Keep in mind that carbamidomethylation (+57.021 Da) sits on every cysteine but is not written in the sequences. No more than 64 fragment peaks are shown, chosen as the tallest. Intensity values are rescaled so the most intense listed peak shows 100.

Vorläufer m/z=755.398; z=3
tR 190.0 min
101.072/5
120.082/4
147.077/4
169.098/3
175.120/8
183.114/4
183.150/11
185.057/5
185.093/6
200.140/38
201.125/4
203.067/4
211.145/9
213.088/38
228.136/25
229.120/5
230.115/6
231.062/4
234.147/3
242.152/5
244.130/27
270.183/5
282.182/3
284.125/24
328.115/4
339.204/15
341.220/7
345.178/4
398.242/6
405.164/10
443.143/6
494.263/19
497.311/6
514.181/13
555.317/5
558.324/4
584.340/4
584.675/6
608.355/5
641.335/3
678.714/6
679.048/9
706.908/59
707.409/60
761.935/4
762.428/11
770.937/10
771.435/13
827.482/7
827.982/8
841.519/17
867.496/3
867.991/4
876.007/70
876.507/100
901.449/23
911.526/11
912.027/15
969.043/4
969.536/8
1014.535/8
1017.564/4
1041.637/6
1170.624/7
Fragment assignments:
mz,ion
175.120,y1
558.324,y9(2+)
706.908,y12(2+)
770.937,y13(2+)
827.482,y14(2+)
876.007,y15(2+)
911.526,y16(2+)
969.043,y17(2+)
1017.564,y18(2+)
678.714,y18(3+)
231.062,b2
328.115,b3
443.143,b4
514.181,b5
761.935,y13-18(2+)
762.428,y13-17(2+)
867.496,y15-17(2+)
203.067,a2
282.182,int. APL
284.125,int. PDA
339.204,int. PLQ
101.072,imm. Q
120.082,imm. F
679.048,y18(3+) isotope
707.409,y12(2+) isotope
771.435,y13(2+) isotope
827.982,y14(2+) isotope
867.991,y15-17(2+) isotope
876.507,y15(2+) isotope
912.027,y16(2+) isotope
Proposed peptide: DDPDAPLQPVTPLQLFEGRR
Certainty: very likely, 90%
Next best: nothing close
Chemical formula: C100H158N28O32; Theoretical neutral mass: 2263.1597 Da; Matched intensity: 59%; Cleavages seen: 9 of 19; Precursor neutral mass: 2263.172 Da
Probable second peptide in the scan: NIIGVIPYFPYSK [z=2] - b2 228.136, y2 234.147, b3 341.220, b4 398.242, y4 494.263, b5 497.311, y5 641.335, y7 901.449, y8 1014.535, y10 1170.624

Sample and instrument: Species: Homo sapiens. Sample conditions: method: Q Exactive, LC-MS/MS. Protease for the digest: trypsin. MS/MS fragmentation: HCD.